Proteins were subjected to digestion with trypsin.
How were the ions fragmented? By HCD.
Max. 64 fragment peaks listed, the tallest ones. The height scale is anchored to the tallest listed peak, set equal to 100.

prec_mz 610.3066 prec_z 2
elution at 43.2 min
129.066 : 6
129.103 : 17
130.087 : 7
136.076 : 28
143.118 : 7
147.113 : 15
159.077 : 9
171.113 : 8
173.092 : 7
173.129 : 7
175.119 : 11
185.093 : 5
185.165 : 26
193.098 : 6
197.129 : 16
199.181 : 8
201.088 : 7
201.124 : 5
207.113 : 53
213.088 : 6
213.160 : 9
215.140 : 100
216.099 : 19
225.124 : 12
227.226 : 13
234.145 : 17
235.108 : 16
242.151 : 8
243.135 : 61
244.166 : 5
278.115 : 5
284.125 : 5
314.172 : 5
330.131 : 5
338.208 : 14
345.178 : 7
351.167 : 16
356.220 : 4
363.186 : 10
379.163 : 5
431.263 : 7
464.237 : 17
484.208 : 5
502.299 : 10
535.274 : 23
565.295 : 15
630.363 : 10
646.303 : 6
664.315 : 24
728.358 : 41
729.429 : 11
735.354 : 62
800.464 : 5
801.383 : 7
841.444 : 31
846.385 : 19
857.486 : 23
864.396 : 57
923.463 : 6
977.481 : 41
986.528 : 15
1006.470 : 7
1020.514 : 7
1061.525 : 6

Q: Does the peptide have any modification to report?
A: No modification to report.

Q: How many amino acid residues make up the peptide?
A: Residue count: 11.

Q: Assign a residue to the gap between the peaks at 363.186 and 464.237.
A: The gap equals 101.051 and corresponds to threonine (T), which has a residue mass of 101.048.

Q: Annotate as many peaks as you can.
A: {"y1 +K": 147.113, "y2 +S": 234.145, "y3 +E": 363.186, "y4 +T": 464.237, "y5 +A": 535.274, "y6 +E": 664.315, "y7 +A": 735.354, "y8 +E": 864.396, "y9 +L": 977.481, "b2 +EL": 243.135, "b3 +L": 356.220, "y1-H2O": 129.103, "y1-NH3": 130.087, "y3-H2O": 345.178, "y6-H2O": 646.303, "y8-H2O": 846.385, "b2-H2O": 225.124, "b3-H2O": 338.208, "a2": 215.140, "int(AT)": 173.092, "int(EA)": 201.088, "int(LEA)": 314.172, "int(EAE)": 330.131}

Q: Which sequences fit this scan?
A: ELLEAEATESK [0.99]

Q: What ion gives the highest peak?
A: m/z 215.140 is a2: the first 2 residues (EL), charge 1+, minus CO.

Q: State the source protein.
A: Nucleolar complex protein 3 homolog (noc3l, Q6DRN3), residues 474 to 484.